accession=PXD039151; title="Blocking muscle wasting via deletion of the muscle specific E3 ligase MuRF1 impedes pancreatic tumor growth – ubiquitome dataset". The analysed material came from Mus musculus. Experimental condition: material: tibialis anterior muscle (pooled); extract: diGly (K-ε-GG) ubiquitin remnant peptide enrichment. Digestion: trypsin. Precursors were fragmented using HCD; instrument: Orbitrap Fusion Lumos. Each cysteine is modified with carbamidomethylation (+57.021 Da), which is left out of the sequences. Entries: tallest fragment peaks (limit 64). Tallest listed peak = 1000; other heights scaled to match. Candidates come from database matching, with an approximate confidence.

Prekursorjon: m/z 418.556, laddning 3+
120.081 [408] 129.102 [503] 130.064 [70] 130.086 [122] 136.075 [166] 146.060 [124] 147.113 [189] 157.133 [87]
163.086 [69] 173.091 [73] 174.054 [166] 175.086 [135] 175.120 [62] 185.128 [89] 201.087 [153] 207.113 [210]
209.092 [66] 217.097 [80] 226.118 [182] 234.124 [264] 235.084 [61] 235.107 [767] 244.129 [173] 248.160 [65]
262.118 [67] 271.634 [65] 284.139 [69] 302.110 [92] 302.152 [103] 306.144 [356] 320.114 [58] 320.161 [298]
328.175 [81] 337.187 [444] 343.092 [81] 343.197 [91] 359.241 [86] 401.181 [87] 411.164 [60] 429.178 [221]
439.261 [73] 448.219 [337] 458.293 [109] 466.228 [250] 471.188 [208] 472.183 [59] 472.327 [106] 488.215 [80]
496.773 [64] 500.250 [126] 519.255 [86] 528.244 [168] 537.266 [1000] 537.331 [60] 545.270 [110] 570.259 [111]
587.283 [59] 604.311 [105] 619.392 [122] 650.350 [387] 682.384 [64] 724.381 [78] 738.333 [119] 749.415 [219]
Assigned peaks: y1 +K 147.113, y2 +W(kyn) 337.187, y3 +E 466.228, y4 +A 537.266, y5 +L 650.350, y6 +V 749.415, y7^2 +K 439.261, y8^2 +D 496.773, b2 +NF 262.118, b5 +DKV 604.311, y1-18 129.102, y1-17 130.086, y2-17 320.161, y3-18 448.219, y4-18 519.255, b4-17 488.215, b5-17 587.283, b9-18^2 545.270, a2 234.124, LA-28 internal 157.133, AE-28 internal 173.091, LA internal 185.128, AE internal 201.087, DK internal 244.129, DKV internal 343.197, Imm-F 120.081
Putative peptide: NFDKVLAEW(kyn)K
Confidence: 0.90
Mods: oxidation to kynurenine on W9
Molecular formula: C58H88N14O17
Calculated monoisotopic mass: 1252.6452 Da
Explained intensity: 54%
Bond coverage: 8 of 9
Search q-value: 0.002
Residues the ladder does not order: N1-F2